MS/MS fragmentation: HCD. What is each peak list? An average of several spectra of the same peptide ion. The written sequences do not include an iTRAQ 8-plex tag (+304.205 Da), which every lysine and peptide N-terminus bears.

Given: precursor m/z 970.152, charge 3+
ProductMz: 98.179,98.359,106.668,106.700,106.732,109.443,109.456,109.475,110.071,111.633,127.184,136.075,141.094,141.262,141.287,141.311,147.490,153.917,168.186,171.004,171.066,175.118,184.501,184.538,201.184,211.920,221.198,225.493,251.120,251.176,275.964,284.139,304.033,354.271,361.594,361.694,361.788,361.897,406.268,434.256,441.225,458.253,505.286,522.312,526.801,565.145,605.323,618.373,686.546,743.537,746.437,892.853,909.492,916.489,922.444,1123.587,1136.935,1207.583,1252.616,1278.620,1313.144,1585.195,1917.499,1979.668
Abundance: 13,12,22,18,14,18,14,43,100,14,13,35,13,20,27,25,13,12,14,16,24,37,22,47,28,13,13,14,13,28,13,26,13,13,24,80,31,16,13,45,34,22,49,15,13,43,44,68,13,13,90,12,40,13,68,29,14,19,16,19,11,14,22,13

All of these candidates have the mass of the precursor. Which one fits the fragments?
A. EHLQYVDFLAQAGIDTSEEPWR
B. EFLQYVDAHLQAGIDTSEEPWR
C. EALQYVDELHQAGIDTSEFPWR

The answer is C. Matched b and y ion counts: 3 for A, 3 for B and 13 for C.

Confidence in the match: secure, 99%
What each peak is:
| m/z | ion |
|---|---|
| 110.071 | immonium H |
| 136.075 | immonium Y |
| 175.118 | y1 |
| 284.139 | int PW |
| 406.268 | a1 |
| 434.256 | b1 |
| 441.225 | y3-NH3 |
| 458.253 | y3 |
| 505.286 | b2 |
| 605.323 | y4 |
| 618.373 | b3 |
| 746.437 | b4 |
| 909.492 | b5 |
| 922.444 | y7 |
| 1123.587 | b7 |
| 1207.583 | y10 |
| 1252.616 | b8 |
| 1278.620 | y11 |